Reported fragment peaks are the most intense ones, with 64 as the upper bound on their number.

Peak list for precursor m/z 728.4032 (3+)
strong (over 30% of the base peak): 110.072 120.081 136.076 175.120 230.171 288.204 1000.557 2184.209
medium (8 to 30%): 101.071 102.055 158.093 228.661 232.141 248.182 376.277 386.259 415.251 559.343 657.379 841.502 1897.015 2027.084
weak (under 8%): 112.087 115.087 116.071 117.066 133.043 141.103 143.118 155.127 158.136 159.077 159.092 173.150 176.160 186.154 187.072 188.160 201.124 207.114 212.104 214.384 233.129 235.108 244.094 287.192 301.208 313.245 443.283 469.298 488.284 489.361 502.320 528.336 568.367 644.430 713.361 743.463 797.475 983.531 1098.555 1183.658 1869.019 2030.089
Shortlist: {"(+229.16)-GQLEALQVDGGRLEAELR": "secure"}
Mods: a TMT 6/10/11-plex tag on the N-terminus | Formula: C90[13C]4H160N27[15N]O31 | Bond coverage: 9 of 17 | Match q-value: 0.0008 | From protein: Keratin, type II cytoskeletal 7 (KRT7, P08729) | Residues: 150-167 | Protein's organism: Homo sapiens | Measured neutral mass: 2182.188 Da | Stretches of unproven order: A5-L6, Q7-D9, G10-E14, A15-E16
Fragment assignments: 101.071 -> Imm-Q; 102.055 -> Imm-E; 112.087 -> Imm-R-NH3; 158.093 -> y(1)-NH3; 175.120 -> y(1); 230.171 -> whole tag; 287.192 -> b(1); 288.204 -> y(2); 415.251 -> b(2); 488.284 -> y(4); 528.336 -> b(3); 657.379 -> b(4); 841.502 -> b(6); 983.531 -> y(9)-NH3; 1000.557 -> y(9); 1098.555 -> y(10)-NH3; 1183.658 -> b(9); 1897.015 -> y(17)

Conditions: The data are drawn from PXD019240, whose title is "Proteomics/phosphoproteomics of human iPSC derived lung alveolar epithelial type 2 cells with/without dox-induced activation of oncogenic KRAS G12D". Origin (species): Homo sapiens. Sample conditions: strain: iPSC line with NKX2-1 GFP and SFTPC tdTomato reporters; material: iPSC-derived alveolar epithelial type 2 cells; genotype: doxycycline-inducible KRAS G12D in AAVS1; extract: whole proteome; tmt mix: doxycycline vs vehicle. Protein cleavage by trypsin. Tandem mass spectra were obtained on Q Exactive HF-X. These are deconvoluted peaks, so an ion of higher charge, the precursor included, can appear at its 1+ m/z.